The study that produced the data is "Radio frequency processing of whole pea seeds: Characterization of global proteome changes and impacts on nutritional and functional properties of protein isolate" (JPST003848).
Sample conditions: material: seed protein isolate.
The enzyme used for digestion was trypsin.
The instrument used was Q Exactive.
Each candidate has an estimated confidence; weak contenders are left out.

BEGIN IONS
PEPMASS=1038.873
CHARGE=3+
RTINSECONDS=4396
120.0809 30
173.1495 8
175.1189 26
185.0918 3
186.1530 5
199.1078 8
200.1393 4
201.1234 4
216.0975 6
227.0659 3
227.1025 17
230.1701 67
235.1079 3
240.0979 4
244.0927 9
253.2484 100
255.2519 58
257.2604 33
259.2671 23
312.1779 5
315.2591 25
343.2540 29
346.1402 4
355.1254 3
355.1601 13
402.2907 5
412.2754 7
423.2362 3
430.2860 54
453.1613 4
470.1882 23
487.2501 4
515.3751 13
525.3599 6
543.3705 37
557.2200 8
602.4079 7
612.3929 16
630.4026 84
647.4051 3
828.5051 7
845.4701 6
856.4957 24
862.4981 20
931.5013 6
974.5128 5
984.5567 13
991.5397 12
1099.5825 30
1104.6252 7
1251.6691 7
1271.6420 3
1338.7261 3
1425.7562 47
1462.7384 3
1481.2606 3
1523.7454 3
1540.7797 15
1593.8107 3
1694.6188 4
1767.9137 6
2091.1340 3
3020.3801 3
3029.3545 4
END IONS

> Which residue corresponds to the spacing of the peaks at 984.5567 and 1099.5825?
Gap: 115.0258 | Match: aspartate (D) | Residue mass: 115.0269

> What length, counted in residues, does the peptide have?
Residue count: 23.

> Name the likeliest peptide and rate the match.
(tmt)-ISISPEQDFTNIDSSFIENTK(tmt)DR 0.99

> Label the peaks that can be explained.
120.08 = immonium F | 175.12 = y1 | 185.09 = int SP | 199.11 = int PE-CO | 201.12 = int SI | 216.10 = int TN | 227.10 = int PE | 230.17 = tag ion | 235.11 = int SF | 244.09 = int QD | 315.26 = a1 | 343.25 = b1 | 355.16 = int PEQ | 402.29 = a2 | 412.28 = b2-H2O | 423.24 = y5-NH3++ | 430.29 = b2 | 470.19 = int PEQD | 515.38 = a3 | 525.36 = b3-H2O | 543.37 = b3 | 602.41 = a4 | 612.39 = b4-H2O | 630.40 = b4 | 647.41 = y3 | 828.51 = a6 | 845.47 = y5-NH3 | 856.50 = b6 | 862.50 = y5 | 974.51 = y6-NH3 | 984.56 = b7 | 991.54 = y6 | 1099.58 = b8 | 1104.63 = y7 | 1338.73 = y9 | 1425.76 = y10 | 1523.75 = y11-NH3 | 1540.78 = y11 | 1767.91 = y13

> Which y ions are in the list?
y1, y3, y5, y6, y7, y9, y10, y11 and y13.

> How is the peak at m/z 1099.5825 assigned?
For m/z 1099.5825, the assignment is b8: the first 8 residues (ISISPEQD), charge 1+.

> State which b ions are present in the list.
b1, b2, b3, b4, b6, b7 and b8.